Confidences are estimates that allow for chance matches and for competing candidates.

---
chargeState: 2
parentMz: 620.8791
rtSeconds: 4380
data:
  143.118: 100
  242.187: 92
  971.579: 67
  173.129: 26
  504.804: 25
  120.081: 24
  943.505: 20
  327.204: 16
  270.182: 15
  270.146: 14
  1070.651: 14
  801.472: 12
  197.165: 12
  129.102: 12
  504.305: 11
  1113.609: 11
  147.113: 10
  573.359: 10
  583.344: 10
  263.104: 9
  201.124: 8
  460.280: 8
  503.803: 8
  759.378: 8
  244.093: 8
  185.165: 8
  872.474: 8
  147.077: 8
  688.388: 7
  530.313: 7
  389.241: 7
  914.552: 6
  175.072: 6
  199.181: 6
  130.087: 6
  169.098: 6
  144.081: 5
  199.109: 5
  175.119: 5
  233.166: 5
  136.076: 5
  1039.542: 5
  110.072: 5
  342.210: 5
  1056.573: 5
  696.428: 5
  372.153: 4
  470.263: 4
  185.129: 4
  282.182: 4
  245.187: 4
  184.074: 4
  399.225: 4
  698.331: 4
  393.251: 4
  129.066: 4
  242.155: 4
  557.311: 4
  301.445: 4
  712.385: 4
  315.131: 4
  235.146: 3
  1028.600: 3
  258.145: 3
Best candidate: [Carbamidomethyl]-LVGLLDLALEK
Match confidence: likely
Observed mass: 1239.744 Da
Marked peaks: 147.113 y1; 389.241 y3; 460.280 y4; 573.359 y5; 688.388 y6; 801.472 y7; 914.552 y8; 971.579 y9; 1070.651 y10; 270.182 b2; 327.204 b3; 129.102 y1-H2O; 130.087 y1-NH3; 258.145 y2-H2O; 143.118 a1; 242.187 a2; 185.129 LA internal; 399.225 GLLD internal

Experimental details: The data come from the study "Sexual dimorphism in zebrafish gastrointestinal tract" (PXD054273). Sample origin: Danio rerio. The sample: material: gastrointestinal tract. Proteolytic enzyme: trypsin. Instrument: Q Exactive HF, HCD.